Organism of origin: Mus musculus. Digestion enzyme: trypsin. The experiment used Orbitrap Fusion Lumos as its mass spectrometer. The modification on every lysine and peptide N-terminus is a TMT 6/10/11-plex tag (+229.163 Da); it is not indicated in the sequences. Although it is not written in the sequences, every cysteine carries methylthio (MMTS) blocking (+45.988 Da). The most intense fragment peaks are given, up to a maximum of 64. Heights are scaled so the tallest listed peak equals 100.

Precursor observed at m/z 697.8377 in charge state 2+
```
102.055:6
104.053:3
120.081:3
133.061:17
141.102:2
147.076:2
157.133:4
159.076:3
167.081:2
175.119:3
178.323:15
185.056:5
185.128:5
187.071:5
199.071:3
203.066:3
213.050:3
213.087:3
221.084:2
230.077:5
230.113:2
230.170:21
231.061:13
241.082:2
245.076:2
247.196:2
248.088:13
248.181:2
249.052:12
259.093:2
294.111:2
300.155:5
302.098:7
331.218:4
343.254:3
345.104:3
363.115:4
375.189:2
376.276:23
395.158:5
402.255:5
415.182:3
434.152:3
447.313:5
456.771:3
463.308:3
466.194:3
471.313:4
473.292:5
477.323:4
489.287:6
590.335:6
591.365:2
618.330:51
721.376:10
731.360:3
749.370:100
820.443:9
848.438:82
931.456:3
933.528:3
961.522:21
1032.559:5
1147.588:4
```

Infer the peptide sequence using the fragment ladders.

The precursor at m/z 697.8377 with charge 2+ has a neutral mass of 1393.661 Da.

y series read C-terminus first; origin at water plus a proton (19.018):
y1 133.061: +114.043 = N
y2 248.088: +115.027 = D
y3 363.115: +115.027 = D
y4 434.152: +71.037 = A
From the final y ion to the whole peptide (MH+): 960.52 = unidentified residues

The b series goes from the N-terminus, and its starting value is a proton (1.007):
b1 331.218: +330.211 = T with the terminal +229.16
b2 402.255: +71.037 = A
b3 489.287: +87.032 = S
b4 618.330: +129.043 = E
b5 749.370: +131.040 = M
b6 848.438: +99.068 = V
b7 961.522: +113.084 = L/I
b8 1032.559: +71.037 = A
b9 1147.588: +115.029 = D
From the end of the b ladder to the whole peptide (MH+, less water): 229.07 = a gap consistent with D + N

With a calculated mass of 1393.660 Da, TASEMVLADDN is the matched peptide. Note that the steps do not separate L from I.

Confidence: very high
Interpreted peaks:
102.055 Imm-E
104.053 Imm-M
133.061 y1
157.133 int LA-CO
159.076 int AS
185.128 int LA
187.071 int AD
230.077 y2-H2O
230.170 cleaved tag
231.061 y2-NH3
248.088 y2
300.155 int LAD
302.098 int ADD
331.218 b1
345.104 y3-H2O
363.115 y3
402.255 b2
415.182 int LADD
434.152 y4
489.287 b3
590.335 a4
618.330 b4
721.376 a5
731.360 b5-H2O
749.370 b5
820.443 a6
848.438 b6
933.528 a7
961.522 b7
1032.559 b8
1147.588 b9